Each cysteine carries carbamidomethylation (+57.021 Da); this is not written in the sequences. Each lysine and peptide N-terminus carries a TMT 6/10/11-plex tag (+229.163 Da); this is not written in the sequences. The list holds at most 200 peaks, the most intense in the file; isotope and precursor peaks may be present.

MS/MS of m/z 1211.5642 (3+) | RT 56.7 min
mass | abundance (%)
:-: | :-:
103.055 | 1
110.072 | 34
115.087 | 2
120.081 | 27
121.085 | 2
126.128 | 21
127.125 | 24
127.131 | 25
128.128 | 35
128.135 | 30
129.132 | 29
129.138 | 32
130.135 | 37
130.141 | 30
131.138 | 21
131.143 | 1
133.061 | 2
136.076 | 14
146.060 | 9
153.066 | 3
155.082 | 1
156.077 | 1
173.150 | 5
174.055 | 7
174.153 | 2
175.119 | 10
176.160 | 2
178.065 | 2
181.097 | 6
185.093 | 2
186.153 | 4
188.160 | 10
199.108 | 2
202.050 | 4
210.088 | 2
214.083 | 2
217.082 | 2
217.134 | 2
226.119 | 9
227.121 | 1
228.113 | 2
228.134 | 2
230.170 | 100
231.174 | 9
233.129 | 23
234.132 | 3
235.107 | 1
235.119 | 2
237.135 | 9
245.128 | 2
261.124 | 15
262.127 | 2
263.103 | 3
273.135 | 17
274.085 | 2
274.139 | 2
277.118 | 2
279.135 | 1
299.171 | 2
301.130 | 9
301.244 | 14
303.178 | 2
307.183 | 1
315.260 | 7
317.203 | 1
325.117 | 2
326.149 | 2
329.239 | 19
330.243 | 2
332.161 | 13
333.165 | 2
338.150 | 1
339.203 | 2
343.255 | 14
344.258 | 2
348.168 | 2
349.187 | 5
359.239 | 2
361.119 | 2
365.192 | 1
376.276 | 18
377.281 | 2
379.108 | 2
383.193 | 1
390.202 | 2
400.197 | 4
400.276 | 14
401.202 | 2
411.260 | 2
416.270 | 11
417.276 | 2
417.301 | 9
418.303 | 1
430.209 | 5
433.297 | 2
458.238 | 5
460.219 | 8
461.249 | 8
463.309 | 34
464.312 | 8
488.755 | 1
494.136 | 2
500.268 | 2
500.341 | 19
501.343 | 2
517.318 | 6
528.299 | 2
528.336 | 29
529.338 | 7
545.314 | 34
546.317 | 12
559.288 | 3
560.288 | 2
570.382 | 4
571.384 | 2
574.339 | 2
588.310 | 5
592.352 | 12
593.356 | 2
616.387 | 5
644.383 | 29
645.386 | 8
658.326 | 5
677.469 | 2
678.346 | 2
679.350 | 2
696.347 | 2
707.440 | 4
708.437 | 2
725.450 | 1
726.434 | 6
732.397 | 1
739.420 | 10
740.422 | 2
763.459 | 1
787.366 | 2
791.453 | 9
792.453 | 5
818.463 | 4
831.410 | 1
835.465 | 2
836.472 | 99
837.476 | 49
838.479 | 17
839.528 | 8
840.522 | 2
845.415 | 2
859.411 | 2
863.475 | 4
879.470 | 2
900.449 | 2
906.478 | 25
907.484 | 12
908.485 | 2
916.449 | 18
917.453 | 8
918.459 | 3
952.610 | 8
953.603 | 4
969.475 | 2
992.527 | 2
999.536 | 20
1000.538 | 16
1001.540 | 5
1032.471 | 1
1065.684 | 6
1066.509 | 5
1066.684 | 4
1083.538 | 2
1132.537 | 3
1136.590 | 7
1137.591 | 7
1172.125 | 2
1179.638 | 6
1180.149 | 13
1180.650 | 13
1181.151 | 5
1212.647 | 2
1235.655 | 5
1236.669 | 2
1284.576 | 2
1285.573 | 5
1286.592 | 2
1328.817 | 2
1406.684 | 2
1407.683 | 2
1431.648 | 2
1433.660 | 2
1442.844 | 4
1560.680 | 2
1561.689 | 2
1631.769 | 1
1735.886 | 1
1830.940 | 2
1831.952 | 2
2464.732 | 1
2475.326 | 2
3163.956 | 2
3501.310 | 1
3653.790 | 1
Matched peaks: imm(H) = 110.072, imm(F) = 120.081, imm(F) isotope = 121.085, reporter ion = 126.128, reporter ion = 127.125, reporter ion = 127.131, reporter ion = 128.128, reporter ion = 128.135, reporter ion = 129.132, reporter ion = 129.138, reporter ion = 130.135, reporter ion = 130.141, reporter ion = 131.138, reporter ion = 131.143, imm(Y) = 136.076, internal SE = 217.082, internal PF-CO = 217.134, internal QV = 228.134, cleaved tag = 230.170, cleaved tag isotope = 231.174, internal PY-CO = 233.129, internal PY-CO isotope = 234.132, internal YA = 235.107, internal VH = 237.135, internal PF = 245.128, internal PY = 261.124, internal PY isotope = 262.127, internal FD = 263.103, internal HY-CO = 273.135, internal HY-CO isotope = 274.139, internal FE = 277.118, internal AQV = 299.171, internal HY = 301.130, a1+ = 301.244, b1+ = 329.239, b1+ isotope = 330.243, internal PYA = 332.161, internal PYA isotope = 333.165, internal QVH = 365.192, y1+ = 376.276, y1+ isotope = 377.281, internal CW(+31.99) = 379.108, internal VHY = 400.197, internal VHY isotope = 401.202, b2+ = 416.270, b2+ isotope = 417.276, internal PYAQ = 460.219, y2+ = 463.309, y2+ isotope = 464.312, internal DCW(+31.99) = 494.136, y6++ = 500.268, a3+ = 517.318, b3+ = 545.314, b3+ isotope = 546.317, internal PYAQV = 559.288, internal PYAQV isotope = 560.288, y3-H2O+ = 574.339, y3+ = 592.352, y3+ isotope = 593.356, a4+ = 616.387, b4+ = 644.383, b4+ isotope = 645.386, internal PYAQVH = 696.347, y4+ = 739.420, y4+ isotope = 740.422, a5+ = 763.459, b5+ = 791.453, b5+ isotope = 792.453, y5-H2O+ = 818.463, y5+ = 836.472, y5+ isotope = 837.476, y5+ 2nd isotope = 838.479, b6+ = 906.478, b6+ isotope = 907.484, b6+ 2nd isotope = 908.485, y6+ = 999.536, y6+ isotope = 1000.538, y6+ 2nd isotope = 1001.540, b7+ = 1066.509, y7+ = 1136.590, y7+ isotope = 1137.591, y8+ = 1235.655, y8+ isotope = 1236.669, b8+ = 1284.576, b9+ = 1431.648, b10+ = 1560.680, b10+ isotope = 1561.689
Candidate: VSEVFDCW(+31.99)FESGSM(+15.99)PYAQVHYPFESK
Confidence: moderate, 80%
Other contenders: VSEVFDCW(+31.99)FESGSMP(+15.99)YAQVHYPFESK (very weak, 10%)
Taxon: Mus musculus

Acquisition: Derived from Mus musculus. The sample: strain: C57BL/6 background; material: tibialis anterior muscle; health: mixed: healthy and Duchenne muscular dystrophy models; time: 80 weeks of age; multiplexed genotypes: wild type, mdx, mdx52 (3 mice each); fraction: IEF fraction 45. Protease used: trypsin. Mass spectrometer: Q Exactive. Fragmentation method: HCD.